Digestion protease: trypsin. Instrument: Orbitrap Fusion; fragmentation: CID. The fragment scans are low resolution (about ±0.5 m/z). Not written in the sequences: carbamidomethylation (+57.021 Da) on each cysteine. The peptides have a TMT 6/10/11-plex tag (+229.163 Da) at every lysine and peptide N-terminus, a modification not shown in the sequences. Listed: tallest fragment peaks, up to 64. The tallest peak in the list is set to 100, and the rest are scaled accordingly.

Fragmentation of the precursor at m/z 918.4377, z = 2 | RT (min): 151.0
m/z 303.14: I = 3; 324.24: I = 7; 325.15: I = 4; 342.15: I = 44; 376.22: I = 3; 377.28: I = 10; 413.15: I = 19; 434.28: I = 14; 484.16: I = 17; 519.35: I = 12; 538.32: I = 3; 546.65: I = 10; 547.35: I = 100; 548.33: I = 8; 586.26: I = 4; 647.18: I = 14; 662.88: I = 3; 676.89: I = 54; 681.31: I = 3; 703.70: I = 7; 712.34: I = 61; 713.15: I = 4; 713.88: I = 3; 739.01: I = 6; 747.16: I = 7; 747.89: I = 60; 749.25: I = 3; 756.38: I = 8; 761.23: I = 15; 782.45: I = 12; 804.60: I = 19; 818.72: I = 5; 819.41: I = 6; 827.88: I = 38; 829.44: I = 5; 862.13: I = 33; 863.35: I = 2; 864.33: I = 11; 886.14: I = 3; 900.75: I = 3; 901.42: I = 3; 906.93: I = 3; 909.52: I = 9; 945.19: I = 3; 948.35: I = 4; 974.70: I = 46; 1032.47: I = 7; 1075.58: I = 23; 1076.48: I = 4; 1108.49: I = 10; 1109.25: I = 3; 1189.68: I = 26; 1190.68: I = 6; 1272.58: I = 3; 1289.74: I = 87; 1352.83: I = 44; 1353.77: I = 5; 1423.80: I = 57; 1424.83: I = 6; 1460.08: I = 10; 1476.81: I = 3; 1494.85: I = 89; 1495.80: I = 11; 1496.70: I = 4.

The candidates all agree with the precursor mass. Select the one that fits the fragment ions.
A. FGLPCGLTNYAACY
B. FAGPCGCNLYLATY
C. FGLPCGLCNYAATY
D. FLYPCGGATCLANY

The answer is A. Matched fragment ions of the b and y series: 19 for A, 3 for B, 9 for C and 2 for D.

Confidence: firm, 99%
Fragment annotation: 547.35 b3 | 1494.85 b12 | 1289.74 y11 | 1423.80 b11 | 974.70 b7 | 342.15 y2 | 1352.83 b10 | 862.13 y7 | 1189.68 b9 | 1075.58 b8 | 413.15 y3 | 804.60 b5 | 484.16 y4 | 761.23 y6 | 434.28 b2 | 647.18 y5 | 519.35 a3 | 1495.80 b12 13C | 377.28 b1 | 909.52 p-H2O++ | 548.33 b3 13C | 1032.47 y9 | 324.24 y2-H2O | 1190.68 b9 13C | 1424.83 b11 13C | 1353.77 b10 13C | 1076.48 b8 13C | 1272.58 y11-NH3 | 1476.81 b12-H2O